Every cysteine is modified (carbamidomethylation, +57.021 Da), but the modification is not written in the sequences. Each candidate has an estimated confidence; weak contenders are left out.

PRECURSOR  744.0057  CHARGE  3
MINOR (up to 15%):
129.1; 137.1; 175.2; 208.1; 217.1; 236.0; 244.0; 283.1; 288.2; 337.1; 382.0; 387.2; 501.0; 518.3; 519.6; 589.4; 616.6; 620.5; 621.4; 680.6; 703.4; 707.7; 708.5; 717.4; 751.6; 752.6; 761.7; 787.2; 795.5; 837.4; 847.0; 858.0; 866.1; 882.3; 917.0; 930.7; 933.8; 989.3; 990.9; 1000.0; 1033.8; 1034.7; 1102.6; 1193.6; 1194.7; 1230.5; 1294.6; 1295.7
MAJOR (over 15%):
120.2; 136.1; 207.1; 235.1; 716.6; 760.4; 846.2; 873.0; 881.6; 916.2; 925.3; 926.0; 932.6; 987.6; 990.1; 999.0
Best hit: AYFSATSAHTCTGDGNAMVLR 99%
Mods: only the fixed ones | Elemental formula: C93H144N28O32S2 | Theoretical neutral mass: 2228.9943 Da | Error: +0.4 ppm | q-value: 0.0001 | Residues whose order the peaks leave open: A1-Y2, S7-A8, C11-T12, G13-D14
Fragment matches:
imm(F) 120.2
imm(Y) 136.1
y1 175.2
a2 207.1
b2-18 217.1
b2 235.1
y2 288.2
y3 387.2
y4 518.3
y5 589.4
y6 703.4
y13(2+) 716.6
y7 760.4
y15(2+) 795.5
y16(2+) 846.2
y17(2+) 881.6
y18(2+) 925.3
y9 932.6
y9 13C 933.8
y19(2+) 999.0
y11 1193.6
y12 1294.6
y12 13C 1295.7

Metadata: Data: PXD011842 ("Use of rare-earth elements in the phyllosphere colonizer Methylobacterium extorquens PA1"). Sample: Methylorubrum extorquens PA1. Experimental condition: strain: PA1; material: bacterial cells. Proteins were cut into peptides with trypsin. Which instrument and fragmentation? Orbitrap Fusion and HCD. Expect fragment mass errors of up to 0.5 m/z.